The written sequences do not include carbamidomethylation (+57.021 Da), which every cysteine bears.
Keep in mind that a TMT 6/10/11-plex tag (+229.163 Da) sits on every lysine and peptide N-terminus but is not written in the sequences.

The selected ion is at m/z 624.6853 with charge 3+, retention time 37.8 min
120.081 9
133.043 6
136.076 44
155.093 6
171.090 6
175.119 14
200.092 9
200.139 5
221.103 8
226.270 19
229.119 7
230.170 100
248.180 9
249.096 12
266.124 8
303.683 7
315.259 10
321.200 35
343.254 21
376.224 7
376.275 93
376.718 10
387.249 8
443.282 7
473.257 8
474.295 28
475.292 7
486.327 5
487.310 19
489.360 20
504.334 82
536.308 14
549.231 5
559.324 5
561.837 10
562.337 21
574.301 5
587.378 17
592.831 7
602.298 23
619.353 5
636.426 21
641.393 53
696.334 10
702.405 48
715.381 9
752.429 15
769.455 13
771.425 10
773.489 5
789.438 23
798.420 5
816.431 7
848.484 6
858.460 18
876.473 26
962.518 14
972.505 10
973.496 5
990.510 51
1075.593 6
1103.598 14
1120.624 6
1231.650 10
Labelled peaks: 376.275 y1, 504.334 y2, 641.393 y3, 321.200 y3++, 769.455 y4, 343.254 b1, 474.295 b2, 587.378 b3, 702.405 b4, 789.438 b5, 876.473 b6, 990.510 b7, 1103.598 b8, 1231.650 b9, 486.327 y2-H2O, 487.310 y2-NH3, 752.429 y4-NH3, 376.718 y4-NH3++, 771.425 b5-H2O, 858.460 b6-H2O, 972.505 b7-H2O, 315.259 a1, 962.518 a7, 229.119 int. LD, 266.124 int. QH, 230.170 intact tag
Leading candidate: IMLDSSNLQHQK, probability 0.99
Modified residues: only the fixed ones | Elemental formula: C75[13C]8H140N20[15N]2O24S | Calculated mass: 1871.0341 Da | Precursor error: +0.0 ppm | Explained intensity: 66% | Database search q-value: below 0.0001 | Protein: Exosome complex exonuclease RRP44 (DIS3, Q9Y2L1) | Residues: 911-922 | Protein's organism: Homo sapiens | Neutral mass: 1871.034 Da

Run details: The biological source of the sample is Homo sapiens. Protein cleavage by trypsin. Instrument and fragmentation method: Orbitrap Fusion, HCD.